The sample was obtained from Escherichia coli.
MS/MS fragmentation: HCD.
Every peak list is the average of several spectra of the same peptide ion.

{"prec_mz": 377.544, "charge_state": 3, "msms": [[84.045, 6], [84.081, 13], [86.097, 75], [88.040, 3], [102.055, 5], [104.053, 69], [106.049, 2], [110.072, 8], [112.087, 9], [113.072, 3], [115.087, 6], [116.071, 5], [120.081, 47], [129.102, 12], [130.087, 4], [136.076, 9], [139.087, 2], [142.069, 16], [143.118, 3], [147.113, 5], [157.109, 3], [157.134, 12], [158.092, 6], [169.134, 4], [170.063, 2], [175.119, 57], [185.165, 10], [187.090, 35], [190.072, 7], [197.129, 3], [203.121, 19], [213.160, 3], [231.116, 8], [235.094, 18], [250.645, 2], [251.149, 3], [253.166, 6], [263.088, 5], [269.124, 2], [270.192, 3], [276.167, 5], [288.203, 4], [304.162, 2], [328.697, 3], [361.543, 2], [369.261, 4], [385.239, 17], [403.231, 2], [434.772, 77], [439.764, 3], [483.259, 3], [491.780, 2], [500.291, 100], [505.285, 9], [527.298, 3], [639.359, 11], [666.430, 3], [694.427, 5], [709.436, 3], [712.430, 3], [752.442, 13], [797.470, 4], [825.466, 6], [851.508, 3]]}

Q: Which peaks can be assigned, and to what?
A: 434.772 (y7++), 86.097 (imm L/I), 104.053 (imm M), 175.119 (y1), 203.121 (int(MV-CO)), 235.094 (a2), 385.239 (y6++), 752.442 (y6-NH3), 639.359 (y5-NH3), 185.165 (int(VI-CO)), 112.087 (imm R-NH3), 231.116 (int(MV)), 158.092 (y1-NH3), 84.045 (imm E-H2O), 102.055 (imm E), 263.088 (b2), 169.134 (int(PV-CO)), 369.261 (int(VIR)), 483.259 (y4-NH3), 328.697 (y5++), 197.129 (int(PV)), 851.508 (y7-NH3), 157.109 (y1-H2O), 213.160 (int(VI)), 270.192 (int(IR)), 403.231 (y3), 250.645 (y4++), 491.780 (y8-NH3++), 304.162 (y2)

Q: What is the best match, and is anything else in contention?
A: MMVIRPVER
How sure: 99%

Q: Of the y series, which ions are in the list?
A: y1, y2, y3, y4, y5, y6 and y7.

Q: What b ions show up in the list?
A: b2.

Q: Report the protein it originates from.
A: Arginine N-succinyltransferase (astA, P0AE37), residues 1 to 9.

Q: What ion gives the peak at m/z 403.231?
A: You are looking at y3 at m/z 403.231, which corresponds to the last 3 residues (VER), charge 1+.